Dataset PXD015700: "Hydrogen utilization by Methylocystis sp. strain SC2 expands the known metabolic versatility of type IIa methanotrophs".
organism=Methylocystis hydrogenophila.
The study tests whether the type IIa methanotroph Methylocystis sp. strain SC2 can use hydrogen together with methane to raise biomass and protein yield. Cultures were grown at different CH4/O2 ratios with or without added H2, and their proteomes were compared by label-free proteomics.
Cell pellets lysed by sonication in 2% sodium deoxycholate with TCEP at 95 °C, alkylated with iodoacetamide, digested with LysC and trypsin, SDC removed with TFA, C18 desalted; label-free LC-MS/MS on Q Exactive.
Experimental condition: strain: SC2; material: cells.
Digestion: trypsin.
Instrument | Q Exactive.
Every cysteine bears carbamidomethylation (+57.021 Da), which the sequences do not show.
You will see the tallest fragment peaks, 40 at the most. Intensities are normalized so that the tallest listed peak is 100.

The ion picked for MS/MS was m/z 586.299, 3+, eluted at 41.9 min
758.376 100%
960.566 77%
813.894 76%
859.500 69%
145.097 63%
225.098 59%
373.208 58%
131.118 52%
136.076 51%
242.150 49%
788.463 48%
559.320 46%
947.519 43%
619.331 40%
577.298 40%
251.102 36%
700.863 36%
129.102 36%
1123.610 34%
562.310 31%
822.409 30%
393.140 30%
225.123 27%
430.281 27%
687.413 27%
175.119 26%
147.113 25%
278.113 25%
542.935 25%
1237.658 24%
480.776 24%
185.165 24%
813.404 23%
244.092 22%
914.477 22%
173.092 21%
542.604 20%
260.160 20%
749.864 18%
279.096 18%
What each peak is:
175.119 y1
430.281 y4
559.320 y5
687.413 y6
788.463 y7
859.500 y8
480.776 y9²⁺
1123.610 y10
562.310 y10²⁺
1237.658 y11
619.331 y11²⁺
700.863 y12²⁺
758.376 y13²⁺
822.409 y14²⁺
242.150 b2
749.864 y13-NH3²⁺
813.404 y14-H2O²⁺
813.894 y14-NH3²⁺
225.123 b2-NH3
145.097 int. TA-CO
173.092 int. TA
244.092 int. QD
251.102 int. DY-CO
278.113 int. YN
279.096 int. DY
393.140 int. DYN
136.076 imm Y
Interpretation: IQDYNYTATKEAIAR, 0.99
Molecular formula: C77H121N21O26
Theoretical neutral mass: 1755.8792 Da
Share of listed intensity explained: 67%
Bonds covered: 12 of 14
Observed mass: 1755.875 Da